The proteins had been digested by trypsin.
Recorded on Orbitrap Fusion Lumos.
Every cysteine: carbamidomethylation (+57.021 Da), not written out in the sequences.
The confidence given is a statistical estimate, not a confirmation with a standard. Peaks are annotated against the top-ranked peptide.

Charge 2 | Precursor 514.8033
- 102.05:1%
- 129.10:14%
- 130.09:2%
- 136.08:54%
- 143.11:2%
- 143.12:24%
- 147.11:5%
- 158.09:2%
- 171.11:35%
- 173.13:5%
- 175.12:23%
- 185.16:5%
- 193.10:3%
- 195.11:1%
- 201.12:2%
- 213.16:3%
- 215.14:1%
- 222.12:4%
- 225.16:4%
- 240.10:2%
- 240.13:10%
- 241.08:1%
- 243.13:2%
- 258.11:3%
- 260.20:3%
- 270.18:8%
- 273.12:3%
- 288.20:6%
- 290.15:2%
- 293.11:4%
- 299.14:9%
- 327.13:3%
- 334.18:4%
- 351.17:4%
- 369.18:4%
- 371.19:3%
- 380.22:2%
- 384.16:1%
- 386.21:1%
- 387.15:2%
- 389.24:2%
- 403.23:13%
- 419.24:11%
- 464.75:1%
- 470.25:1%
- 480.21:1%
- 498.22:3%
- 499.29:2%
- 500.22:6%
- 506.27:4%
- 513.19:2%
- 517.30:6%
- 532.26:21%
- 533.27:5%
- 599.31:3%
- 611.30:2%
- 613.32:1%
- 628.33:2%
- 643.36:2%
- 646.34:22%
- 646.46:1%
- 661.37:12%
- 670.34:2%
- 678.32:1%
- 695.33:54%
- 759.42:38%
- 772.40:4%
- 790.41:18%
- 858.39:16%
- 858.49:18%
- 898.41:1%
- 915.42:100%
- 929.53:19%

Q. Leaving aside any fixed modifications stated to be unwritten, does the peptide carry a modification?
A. Modifications to report: none.

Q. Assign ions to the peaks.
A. 147.11 (y1), 260.20 (y2), 389.24 (y3), 517.30 (y4), 646.34 (y5), 759.42 (y6), 380.22 (y6²⁺), 858.49 (y7), 929.53 (y8), 171.11 (b2), 270.18 (b3), 129.10 (y1-H2O), 130.09 (y1-NH3), 499.29 (y4-H2O), 628.33 (y5-H2O), 143.12 (a2), 371.19 (int. LEQ), 387.15 (int. EQE), 102.05 (immonium E)

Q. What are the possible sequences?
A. VAVLEQEIK
Posterior probability: 99%
Runners-up: n/a

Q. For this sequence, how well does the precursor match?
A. +0.7 ppm, based on a calculated m/z of 514.8030.

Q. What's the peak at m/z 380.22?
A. Ion y6²⁺ is the peak at m/z 380.22: the last 6 residues (LEQEIK), charge 2+.

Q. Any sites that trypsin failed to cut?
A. Zero missed sites.

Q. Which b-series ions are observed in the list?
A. b2 and b3.